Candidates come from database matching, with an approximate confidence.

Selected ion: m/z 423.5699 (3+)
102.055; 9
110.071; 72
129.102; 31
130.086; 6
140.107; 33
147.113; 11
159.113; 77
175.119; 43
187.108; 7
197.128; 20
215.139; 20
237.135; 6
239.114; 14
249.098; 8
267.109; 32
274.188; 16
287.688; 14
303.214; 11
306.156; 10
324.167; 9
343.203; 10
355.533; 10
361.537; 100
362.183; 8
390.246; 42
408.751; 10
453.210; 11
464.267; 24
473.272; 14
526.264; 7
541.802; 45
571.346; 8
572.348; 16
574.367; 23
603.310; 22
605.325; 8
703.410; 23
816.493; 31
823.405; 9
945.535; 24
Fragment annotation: 175.119 [y1], 303.214 [y2], 390.246 [y3], 574.367 [y4], 287.688 [y4(2+)], 703.410 [y5], 816.493 [y6], 408.751 [y6(2+)], 945.535 [y7], 473.272 [y7(2+)], 541.802 [y8(2+)], 361.537 [y8(3+)], 187.108 [b2], 324.167 [b3], 453.210 [b4], 343.203 [y5-18(2+)], 464.267 [y7-18(2+)], 306.156 [b3-18], 159.113 [a2], 237.135 [int. VH], 239.114 [int. HE-28], 249.098 [int. HE-18], 267.109 [int. HE], 102.055 [imm. E], 110.071 [imm. H]
Best candidate: SVHELEK(+56.03)SKR (confidence 90%)
Matched intensity: 75% | Bond coverage: 8 of 9 | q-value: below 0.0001 | Taxon: Homo sapiens | Order not shown by the fragments: S1-V2

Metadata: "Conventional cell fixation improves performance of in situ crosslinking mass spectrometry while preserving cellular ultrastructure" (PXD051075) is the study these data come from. Species listed for the study: Escherichia coli and Homo sapiens. The sample: strain: A549; material: cells; treatment: no fixation; dose: 1 mM labeling reagent; time: 30 min labeling; medium: Ham's F-12K with 10% FBS. Protein cleavage by trypsin. Instrument and fragmentation method: Orbitrap Eclipse, HCD.